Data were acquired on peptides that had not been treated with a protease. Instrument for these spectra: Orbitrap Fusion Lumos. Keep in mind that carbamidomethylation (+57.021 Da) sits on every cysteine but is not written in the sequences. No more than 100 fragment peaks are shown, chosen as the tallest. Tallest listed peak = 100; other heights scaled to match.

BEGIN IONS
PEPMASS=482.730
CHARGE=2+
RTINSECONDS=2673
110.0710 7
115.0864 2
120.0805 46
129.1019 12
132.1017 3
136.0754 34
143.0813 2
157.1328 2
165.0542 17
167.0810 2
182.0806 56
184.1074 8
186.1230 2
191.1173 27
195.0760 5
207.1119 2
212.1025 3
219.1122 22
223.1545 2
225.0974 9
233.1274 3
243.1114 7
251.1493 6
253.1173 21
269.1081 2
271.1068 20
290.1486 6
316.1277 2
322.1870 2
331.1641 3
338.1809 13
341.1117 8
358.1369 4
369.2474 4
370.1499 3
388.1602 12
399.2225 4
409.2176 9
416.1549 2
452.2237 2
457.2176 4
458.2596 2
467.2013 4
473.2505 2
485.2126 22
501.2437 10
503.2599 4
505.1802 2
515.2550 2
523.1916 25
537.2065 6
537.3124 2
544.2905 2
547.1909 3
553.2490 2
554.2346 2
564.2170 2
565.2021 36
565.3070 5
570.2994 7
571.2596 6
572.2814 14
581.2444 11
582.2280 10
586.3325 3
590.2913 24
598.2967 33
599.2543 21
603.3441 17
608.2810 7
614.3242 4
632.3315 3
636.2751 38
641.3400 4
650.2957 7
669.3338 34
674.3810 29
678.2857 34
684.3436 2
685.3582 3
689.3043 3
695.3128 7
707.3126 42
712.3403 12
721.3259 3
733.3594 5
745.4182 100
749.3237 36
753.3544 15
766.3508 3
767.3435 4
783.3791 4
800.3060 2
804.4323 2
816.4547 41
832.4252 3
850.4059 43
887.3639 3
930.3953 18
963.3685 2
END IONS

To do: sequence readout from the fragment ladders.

From precursor m/z 482.730 and charge 2+, the neutral mass comes to 963.445 Da.

Take water plus a proton (19.018) as the start and read the y series from the C-terminus:
y1 182.0806: +163.0628 = Y
y2 253.1173: +71.0367 = A
y4 503.2599: +250.1426 = a gap (could be H + L/I, in either order)
y5 590.2913: +87.0314 = S
y6 753.3544: +163.0631 = Y
y7 850.4059: +97.0515 = P
The whole peptide (MH+) lies 114.05 above the last y ion, matching N

Starting from a proton (1.007), the b series reads from the N-terminus:
b2 212.1025: +211.0952 = a gap (could be N + P, in either order)
b? 599.2543: +387.1518 = an open gap
b? 712.3403: +113.0860 = L/I
b? 783.3791: +71.0388 = A
Going from the last b ion to the whole peptide (MH+ minus water): 163.06 = Y

b 599.2543 plus y 503.2599 differs from the neutral mass plus two protons by 137.05 = H

The matched sequence, NPYSHLAY, has a theoretical mass of 963.445 Da. These steps cannot tell L from I.

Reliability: 0.99
Explained peaks: 110.0710 -> imm H; 136.0754 -> imm Y; 182.0806 -> y1+; 184.1074 -> a2+; 195.0760 -> b2-NH3+; 212.1025 -> b2+; 253.1173 -> y2+; 322.1870 -> internal HLA; 338.1809 -> internal SHL; 358.1369 -> b3-NH3+; 370.1499 -> internal YSH-H2O; 388.1602 -> internal YSH; 409.2176 -> internal SHLA; 485.2126 -> internal PYSH; 501.2437 -> internal YSHL; 503.2599 -> y4+; 571.2596 -> a5+; 572.2814 -> y5-H2O+; 581.2444 -> b5-H2O+; 582.2280 -> b5-NH3+; 590.2913 -> y5+; 598.2967 -> internal PYSHL; 599.2543 -> b5+; 669.3338 -> internal PYSHLA; 684.3436 -> a6+; 695.3128 -> b6-NH3+; 712.3403 -> b6+; 753.3544 -> y6+; 766.3508 -> b7-NH3+; 783.3791 -> b7+; 850.4059 -> y7+